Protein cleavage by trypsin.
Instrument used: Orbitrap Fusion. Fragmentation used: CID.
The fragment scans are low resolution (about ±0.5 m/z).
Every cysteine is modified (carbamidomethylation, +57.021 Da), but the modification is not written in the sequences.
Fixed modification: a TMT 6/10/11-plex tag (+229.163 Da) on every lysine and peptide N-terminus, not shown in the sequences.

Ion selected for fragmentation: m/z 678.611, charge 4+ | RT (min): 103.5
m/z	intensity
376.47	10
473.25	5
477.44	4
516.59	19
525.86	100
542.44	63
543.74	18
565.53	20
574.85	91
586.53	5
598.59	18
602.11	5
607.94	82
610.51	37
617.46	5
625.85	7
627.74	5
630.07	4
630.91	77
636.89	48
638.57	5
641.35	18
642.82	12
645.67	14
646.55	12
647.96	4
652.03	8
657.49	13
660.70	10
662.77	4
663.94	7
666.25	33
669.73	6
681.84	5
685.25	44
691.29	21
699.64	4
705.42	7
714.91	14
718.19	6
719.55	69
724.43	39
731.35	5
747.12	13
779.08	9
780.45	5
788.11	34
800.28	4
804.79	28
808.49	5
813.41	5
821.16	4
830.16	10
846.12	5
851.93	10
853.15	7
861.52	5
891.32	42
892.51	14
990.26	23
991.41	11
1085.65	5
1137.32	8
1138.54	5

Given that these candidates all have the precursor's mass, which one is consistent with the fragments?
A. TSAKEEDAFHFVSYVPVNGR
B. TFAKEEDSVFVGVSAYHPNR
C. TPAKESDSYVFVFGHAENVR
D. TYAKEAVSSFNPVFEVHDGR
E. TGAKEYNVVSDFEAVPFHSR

Best fit: A
Per candidate, the matched b and y ions number 20 for A, 3 for B, 3 for C, 3 for D and 4 for E.

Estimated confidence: secure, 99%
Fragment annotation: 542.44 = y5 | 641.35 = y6 | 891.32 = y8 | 747.12 = y13^2+ | 804.79 = y14^2+ | 610.51 = b7^2+ | 719.55 = b9^2+ | 788.11 = b10^2+ | 525.86 = b10^3+ | 861.52 = b11^2+ | 574.85 = b11^3+ | 607.94 = b12^3+ | 636.89 = b13^3+ | 691.29 = b14^3+ | 1085.65 = b15^2+ | 724.43 = b15^3+ | 779.08 = b10-18^2+ | 892.51 = y8 M+1